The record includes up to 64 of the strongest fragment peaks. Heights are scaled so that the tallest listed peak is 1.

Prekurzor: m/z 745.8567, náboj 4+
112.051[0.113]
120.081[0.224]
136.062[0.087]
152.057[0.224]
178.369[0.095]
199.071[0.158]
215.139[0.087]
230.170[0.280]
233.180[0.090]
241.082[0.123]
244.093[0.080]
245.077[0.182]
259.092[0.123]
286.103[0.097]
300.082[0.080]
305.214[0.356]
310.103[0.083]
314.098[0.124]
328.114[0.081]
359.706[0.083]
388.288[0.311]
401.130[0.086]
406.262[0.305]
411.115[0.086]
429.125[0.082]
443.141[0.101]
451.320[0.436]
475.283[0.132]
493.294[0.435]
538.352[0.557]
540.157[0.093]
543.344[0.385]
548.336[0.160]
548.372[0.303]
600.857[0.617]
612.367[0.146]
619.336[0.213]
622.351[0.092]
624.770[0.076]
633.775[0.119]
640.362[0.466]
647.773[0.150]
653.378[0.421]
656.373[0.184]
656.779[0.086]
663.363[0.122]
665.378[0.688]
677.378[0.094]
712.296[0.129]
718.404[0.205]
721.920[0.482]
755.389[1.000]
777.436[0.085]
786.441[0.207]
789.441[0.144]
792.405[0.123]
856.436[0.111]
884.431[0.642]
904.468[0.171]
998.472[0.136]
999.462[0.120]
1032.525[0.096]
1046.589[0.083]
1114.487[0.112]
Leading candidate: (tmtpro)-TSFDENDS(ph)EELEDK(tmtpro)DSK(tmtpro) 0.99
PTMs: a TMTpro tag on the N-terminus, phosphorylation on S8, a TMTpro tag on K14 and a TMTpro tag on K17; Chemical formula: C104[13C]21H198N23[15N]6O51P; Explained intensity: 67%; Cleavages seen: 14 of 16; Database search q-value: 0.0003; Source protein: Eukaryotic translation initiation factor 5B (Eif5b, Q05D44); Residues: 107-123; Species: Mus musculus; Stretches of unproven order: D7-E9
Annotated peaks: Imm-F (120.08), int EE-18 (241.08), int EN (244.09), int DE (245.08), int EE (259.09), intact tag (305.21), b1 (406.26), y1 (451.32), b2-18 (475.28), b2 (493.29), y2 (538.35), y4^2 (543.34), int DK(tmtpro) (548.34), y5^2 (600.86), a3 (612.37), b3-18 (622.35), b3 (640.36), y3 (653.38), y6-18^2 (656.37), int DK(tmtpro)D (663.36), y6^2 (665.38), int EDK(tmtpro) (677.38), y7^2 (721.92), b4 (755.39), y8-18^2 (777.44), y8^2 (786.44), int EDK(tmtpro)D (792.41), a5 (856.44), b5 (884.43), b6 (998.47)

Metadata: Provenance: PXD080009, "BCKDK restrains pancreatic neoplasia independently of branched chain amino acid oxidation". The sample under study is from Mus musculus. Proteins were digested with trypsin. Acquired on Orbitrap Fusion Lumos with HCD.